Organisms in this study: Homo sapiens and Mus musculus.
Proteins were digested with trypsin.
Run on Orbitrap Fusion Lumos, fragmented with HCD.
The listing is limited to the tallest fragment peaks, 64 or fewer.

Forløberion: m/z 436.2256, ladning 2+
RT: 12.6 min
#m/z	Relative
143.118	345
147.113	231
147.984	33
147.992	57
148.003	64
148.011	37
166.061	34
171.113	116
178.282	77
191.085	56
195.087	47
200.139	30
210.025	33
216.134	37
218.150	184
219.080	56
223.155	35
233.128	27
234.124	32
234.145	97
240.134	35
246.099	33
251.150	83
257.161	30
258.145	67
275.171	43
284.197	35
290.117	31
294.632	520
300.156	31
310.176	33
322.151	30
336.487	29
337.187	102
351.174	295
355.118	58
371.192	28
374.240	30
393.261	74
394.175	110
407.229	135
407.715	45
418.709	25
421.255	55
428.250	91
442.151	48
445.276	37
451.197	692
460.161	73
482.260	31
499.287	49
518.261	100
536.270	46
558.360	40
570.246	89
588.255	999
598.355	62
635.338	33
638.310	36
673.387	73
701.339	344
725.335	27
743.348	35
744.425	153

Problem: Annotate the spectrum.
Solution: y1 (147.113), y2 (234.145), y3 (394.175), y4 (451.197), y5 (588.255), y5^2 (294.632), y6 (701.339), y6^2 (351.174), y7^2 (407.715), b2 (171.113), b3 (284.197), b4 (421.255), b6 (638.310), b7 (725.335), y2-H2O (216.134), y5-H2O (570.246), a2 (143.118), a4 (393.261), int(HG) (195.087), int(IH-CO) (223.155), int(IH) (251.150), int(HGC[+57.0215]) (355.118), int(HGC[+57.0215]S) (442.151)

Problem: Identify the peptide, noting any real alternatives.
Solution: GLIHGC[+57.0215]SK (confidence 0.99)
Probably mixed in: KADLAVQK, charge 2, m/z 436.76; its peaks: b2 (200.139), y2 (275.171), y3 (374.240), b4 (428.250), y4 (445.276), b5 (499.287), y5 (558.360), b6 (598.355), y6 (673.387), y7 (744.425)